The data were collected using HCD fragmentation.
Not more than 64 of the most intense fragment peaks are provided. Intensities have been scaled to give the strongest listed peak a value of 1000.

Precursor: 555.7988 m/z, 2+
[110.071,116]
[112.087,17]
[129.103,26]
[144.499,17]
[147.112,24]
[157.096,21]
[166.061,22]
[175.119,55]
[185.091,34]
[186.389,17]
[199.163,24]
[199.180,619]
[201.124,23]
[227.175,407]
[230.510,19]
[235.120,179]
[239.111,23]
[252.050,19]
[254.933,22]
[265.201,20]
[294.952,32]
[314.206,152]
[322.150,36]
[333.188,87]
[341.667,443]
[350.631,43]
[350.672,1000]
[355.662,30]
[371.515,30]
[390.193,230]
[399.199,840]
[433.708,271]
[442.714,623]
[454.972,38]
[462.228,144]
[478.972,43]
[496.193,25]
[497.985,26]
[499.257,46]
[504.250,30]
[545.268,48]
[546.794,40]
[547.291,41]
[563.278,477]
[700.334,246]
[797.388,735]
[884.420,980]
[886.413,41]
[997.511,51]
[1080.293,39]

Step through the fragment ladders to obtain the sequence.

The precursor ion (m/z 555.7988, charge 2+) has a neutral mass of 1109.583 Da.

Beginning at water plus a proton (19.018), read the y ions from the C-terminus:
y1 175.119: +156.101 = R
y3 333.188: +158.069 = tentatively A + S, or G + T, order unknown
y4 462.228: +129.040 = E
y5 563.278: +101.050 = T
y6 700.334: +137.056 = H
y7 797.388: +97.054 = P
y8 884.420: +87.032 = S
y9 997.511: +113.091 = L/I
From: last y ion; to: whole peptide (MH+); difference: 113.08 = L/I

b ladder (N-terminus first), start = proton (1.007):
b2 227.175: +226.168 = maybe L/I + L/I
b3 314.206: +87.031 = S

These steps get as far as LLSPHTE<gap 158.069>R, leaving the gaps open. I and L are not distinguished.

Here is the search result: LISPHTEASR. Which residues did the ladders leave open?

158.069 Da is AS, whose residues add up to 158.069.
Peptide mass: 1109.583 Da (calculated).

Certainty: 0.99
Fragment annotation: imm. H = 110.071, imm. R-NH3 = 112.087, int. SP-CO = 157.096, y1+ = 175.119, int. SP = 185.091, a2+ = 199.180, int. IS = 201.124, b2+ = 227.175, int. PH = 235.120, int. HT = 239.111, b3+ = 314.206, int. SPH = 322.150, y3+ = 333.188, y6-H2O++ = 341.667, y6++ = 350.672, y7-H2O++ = 390.193, y7++ = 399.199, y8-H2O++ = 433.708, y8++ = 442.714, y4+ = 462.228, y9++ = 499.257, y5-H2O+ = 545.268, precursor-H2O++ = 546.794, precursor-H2O++ 13C = 547.291, y5+ = 563.278, y6+ = 700.334, y7+ = 797.388, y8+ = 884.420, y9+ = 997.511